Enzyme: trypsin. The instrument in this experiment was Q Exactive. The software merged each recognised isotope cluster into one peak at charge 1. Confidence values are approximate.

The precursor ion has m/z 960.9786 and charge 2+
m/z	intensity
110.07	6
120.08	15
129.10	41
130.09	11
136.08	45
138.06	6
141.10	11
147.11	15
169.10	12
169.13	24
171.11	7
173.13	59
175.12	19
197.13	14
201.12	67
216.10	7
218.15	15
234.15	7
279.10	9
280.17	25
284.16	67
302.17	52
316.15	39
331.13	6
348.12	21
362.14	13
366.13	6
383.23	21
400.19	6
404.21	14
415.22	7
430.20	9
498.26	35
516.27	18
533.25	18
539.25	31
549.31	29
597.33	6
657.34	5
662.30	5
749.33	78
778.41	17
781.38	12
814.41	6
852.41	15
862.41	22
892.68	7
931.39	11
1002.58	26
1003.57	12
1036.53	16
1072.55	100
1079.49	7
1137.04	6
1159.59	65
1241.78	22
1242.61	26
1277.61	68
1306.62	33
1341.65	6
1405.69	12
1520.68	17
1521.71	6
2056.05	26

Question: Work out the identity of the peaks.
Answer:
147.11 → y1
218.15 → y2
404.21 → y4
533.25 → y5
662.30 → y6
749.33 → y7
862.41 → y8
1072.55 → y10
1159.59 → y11
1306.62 → y12
1405.69 → y13
201.12 → b2
302.17 → b3
516.27 → b5
129.10 → y1-H2O
130.09 → y1-NH3
852.41 → y16-NH3²⁺
284.16 → b3-H2O
383.23 → b4-H2O
498.26 → b5-H2O
597.33 → b6-H2O
173.13 → a2
316.15 → internal-TVD
362.14 → internal-DVM(ox)
415.22 → internal-TVDV

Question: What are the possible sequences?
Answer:
- SLTVDVM(ox)SPIISEEGEAK, firm

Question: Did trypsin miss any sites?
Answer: Missed sites: 0.

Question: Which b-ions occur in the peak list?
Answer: b2, b3 and b5.

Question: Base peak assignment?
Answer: For m/z 1072.55, the assignment is y10: the last 10 residues (PIISEEGEAK), charge 1+.

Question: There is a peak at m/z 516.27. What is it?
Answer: At m/z 516.27 the ion is b5, which denotes the first 5 residues (SLTVD), charge 1+.